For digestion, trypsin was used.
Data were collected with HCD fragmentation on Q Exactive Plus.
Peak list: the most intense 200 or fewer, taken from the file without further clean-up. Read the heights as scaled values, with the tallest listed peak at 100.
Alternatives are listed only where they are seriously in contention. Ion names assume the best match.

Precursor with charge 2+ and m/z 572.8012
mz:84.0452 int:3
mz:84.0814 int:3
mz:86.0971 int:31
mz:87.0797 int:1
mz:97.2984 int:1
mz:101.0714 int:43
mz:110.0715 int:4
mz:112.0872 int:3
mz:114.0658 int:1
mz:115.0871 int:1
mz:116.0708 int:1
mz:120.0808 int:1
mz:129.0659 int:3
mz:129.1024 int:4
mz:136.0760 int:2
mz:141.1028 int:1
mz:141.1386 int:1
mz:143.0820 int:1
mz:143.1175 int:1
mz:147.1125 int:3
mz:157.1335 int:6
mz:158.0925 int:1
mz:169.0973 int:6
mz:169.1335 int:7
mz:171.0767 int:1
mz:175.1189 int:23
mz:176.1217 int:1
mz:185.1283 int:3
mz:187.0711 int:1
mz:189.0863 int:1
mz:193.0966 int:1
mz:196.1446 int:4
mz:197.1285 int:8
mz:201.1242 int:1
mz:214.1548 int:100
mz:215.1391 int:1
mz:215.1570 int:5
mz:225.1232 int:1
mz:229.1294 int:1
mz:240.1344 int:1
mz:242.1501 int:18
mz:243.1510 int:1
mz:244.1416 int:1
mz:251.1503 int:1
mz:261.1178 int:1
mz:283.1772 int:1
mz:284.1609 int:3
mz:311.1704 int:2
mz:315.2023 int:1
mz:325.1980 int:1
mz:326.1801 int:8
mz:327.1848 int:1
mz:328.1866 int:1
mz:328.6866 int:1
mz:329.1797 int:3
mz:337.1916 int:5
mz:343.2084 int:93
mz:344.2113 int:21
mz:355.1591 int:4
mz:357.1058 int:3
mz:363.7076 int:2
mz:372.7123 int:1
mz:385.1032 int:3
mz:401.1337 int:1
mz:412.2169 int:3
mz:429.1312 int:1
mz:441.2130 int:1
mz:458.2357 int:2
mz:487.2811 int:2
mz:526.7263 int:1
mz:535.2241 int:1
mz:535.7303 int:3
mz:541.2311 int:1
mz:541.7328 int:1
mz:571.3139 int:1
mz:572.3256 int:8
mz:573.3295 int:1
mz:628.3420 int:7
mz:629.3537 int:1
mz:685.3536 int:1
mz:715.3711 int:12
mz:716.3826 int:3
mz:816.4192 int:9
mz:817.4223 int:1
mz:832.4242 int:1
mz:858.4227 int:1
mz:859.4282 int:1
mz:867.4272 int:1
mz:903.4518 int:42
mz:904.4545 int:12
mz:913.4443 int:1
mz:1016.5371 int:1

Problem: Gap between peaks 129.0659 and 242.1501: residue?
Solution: Subtraction gives 113.0842, which matches the residue mass of leucine or isoleucine (L/I) (113.0841).

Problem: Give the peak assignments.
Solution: 86.10 immonium L/I | 101.07 a1 | 112.09 immonium R-NH3 | 129.07 b1 | 141.10 int(PA-CO) | 158.09 y1-NH3 | 169.10 int(PA) | 171.08 int(ST-H2O) | 175.12 y1 | 176.12 y1 isotope | 189.09 int(ST) | 201.12 int(LS) | 214.15 a2 | 215.16 a2 isotope | 229.13 y2-NH3 | 242.15 b2 | 243.15 b2 isotope | 311.17 b3-H2O | 325.20 y3-H2O | 326.18 y3-NH3 | 327.18 y3-NH3 isotope | 329.18 b3 | 343.21 y3 | 344.21 y3 isotope | 412.22 b4-H2O | 441.21 y4-NH3 | 458.24 y4 | 628.34 y6 | 715.37 y7 | 816.42 y8 | 817.42 y8 isotope | 903.45 y9 | 904.45 y9 isotope | 1016.54 y10

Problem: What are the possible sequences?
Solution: [Carbamidomethyl]-ALSTSGLDPAR
Chance of being right: 90%
Not ruled out: none

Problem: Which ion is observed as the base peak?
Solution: The ion observed at m/z 214.1548 is a2. It represents the first 2 residues (AL), charge 1+, minus CO.

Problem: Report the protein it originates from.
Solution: Soluble lytic murein transglycosylase SdpA (sdpA, A0A0H3C7P1), residues 130 to 140.